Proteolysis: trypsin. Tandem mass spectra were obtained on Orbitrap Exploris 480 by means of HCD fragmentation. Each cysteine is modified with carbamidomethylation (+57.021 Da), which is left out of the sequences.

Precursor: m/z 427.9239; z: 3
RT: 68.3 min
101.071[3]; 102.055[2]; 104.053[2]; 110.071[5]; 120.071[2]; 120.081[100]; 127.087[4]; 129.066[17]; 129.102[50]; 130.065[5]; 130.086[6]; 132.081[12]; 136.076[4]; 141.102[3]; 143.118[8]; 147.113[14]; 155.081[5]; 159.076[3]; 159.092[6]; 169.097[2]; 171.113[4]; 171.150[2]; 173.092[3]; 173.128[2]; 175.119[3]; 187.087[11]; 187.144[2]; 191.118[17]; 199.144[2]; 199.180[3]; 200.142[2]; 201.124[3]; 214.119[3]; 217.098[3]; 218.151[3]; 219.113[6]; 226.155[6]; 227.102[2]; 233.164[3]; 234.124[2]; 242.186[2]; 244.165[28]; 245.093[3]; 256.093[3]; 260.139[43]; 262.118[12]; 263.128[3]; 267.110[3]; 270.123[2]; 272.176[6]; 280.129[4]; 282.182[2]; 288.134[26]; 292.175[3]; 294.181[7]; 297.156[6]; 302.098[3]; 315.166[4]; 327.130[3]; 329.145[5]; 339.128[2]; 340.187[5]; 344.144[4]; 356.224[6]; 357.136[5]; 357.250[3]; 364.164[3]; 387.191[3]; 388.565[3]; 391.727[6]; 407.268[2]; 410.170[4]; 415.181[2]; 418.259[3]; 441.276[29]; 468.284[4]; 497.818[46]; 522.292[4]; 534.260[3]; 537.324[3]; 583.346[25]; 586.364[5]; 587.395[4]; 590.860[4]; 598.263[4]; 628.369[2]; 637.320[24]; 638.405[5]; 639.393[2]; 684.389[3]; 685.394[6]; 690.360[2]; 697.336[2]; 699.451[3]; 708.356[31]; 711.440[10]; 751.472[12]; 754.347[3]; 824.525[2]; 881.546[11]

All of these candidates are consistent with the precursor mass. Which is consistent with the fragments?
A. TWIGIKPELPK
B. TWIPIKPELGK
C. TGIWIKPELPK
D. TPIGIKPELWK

It is A, TWIGIKPELPK.

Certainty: confident, 99%
Fragment assignments:
- 129.102: y1-H2O
- 497.818: y9++
- 260.139: a2
- 441.276: y8++
- 244.165: y2
- 288.134: b2
- 583.346: y5
- 147.113: y1
- 881.546: y8
- 711.440: y6
- 159.092: imm W
- 226.155: y2-H2O
- 130.086: y1-NH3
- 356.224: y6++
- 340.187: PEL internal
- 590.860: y10++
- 468.284: y4-H2O
- 357.250: y3
- 292.175: y5++
- 270.123: b2-H2O
- 102.055: imm E
- 824.525: y7
Another precursor seems to contribute: FADDLFK (2+, m/z 428.22): b2 219.113, y2 294.181, y3 407.268, y4 522.292, y5 637.320, y6 708.356